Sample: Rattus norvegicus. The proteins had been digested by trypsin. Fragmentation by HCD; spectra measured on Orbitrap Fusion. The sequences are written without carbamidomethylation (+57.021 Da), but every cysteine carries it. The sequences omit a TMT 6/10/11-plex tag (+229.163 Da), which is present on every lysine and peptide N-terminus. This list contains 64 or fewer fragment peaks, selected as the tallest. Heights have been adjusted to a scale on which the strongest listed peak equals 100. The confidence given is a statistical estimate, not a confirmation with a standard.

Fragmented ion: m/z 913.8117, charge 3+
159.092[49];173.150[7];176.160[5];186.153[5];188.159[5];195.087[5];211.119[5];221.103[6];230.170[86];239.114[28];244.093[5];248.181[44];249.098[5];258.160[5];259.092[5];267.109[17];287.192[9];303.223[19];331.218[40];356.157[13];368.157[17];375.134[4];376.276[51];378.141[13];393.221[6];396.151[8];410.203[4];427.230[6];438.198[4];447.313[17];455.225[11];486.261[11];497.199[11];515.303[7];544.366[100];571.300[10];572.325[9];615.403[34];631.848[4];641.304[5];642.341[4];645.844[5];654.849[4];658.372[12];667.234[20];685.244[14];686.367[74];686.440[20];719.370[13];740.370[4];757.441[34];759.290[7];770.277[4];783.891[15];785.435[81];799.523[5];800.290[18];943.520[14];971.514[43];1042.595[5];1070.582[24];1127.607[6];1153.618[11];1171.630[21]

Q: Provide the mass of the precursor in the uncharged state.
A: By the relation M = (m/z − 1.00728) × 3, M is 2738.413 Da.

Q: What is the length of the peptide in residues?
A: Number of residues: 21.

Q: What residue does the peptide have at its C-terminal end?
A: K = lysine.

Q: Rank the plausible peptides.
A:
1. TPSGNVWVTHEEMENLAAPAK: 0.99

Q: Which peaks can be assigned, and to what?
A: Imm-W at 159.09, internal TH-28 at 211.12, internal TH-18 at 221.10, cleaved tag at 230.17, internal TH at 239.11, internal EN at 244.09, internal HE-18 at 249.10, internal EE at 259.09, internal HE at 267.11, a1 at 303.22, b1 at 331.22, internal PSGN at 356.16, internal THE at 368.16, internal MEN at 375.13, y1 at 376.28, internal HEE-18 at 378.14, internal HEE at 396.15, y2 at 447.31, internal PSGNV at 455.23, internal THEE at 497.20, b3 at 515.30, y3 at 544.37, b4 at 572.33, y4 at 615.40, internal PSGNVW at 641.30, b10-18(2+) at 645.84, b10(2+) at 654.85, a5 at 658.37, b5 at 686.37, y5 at 686.44, b11(2+) at 719.37, a6 at 757.44, b12(2+) at 783.89, b6 at 785.44, y6 at 799.52, a7 at 943.52, b7 at 971.51, a8 at 1042.60, b8 at 1070.58, b9-18 at 1153.62, b9 at 1171.63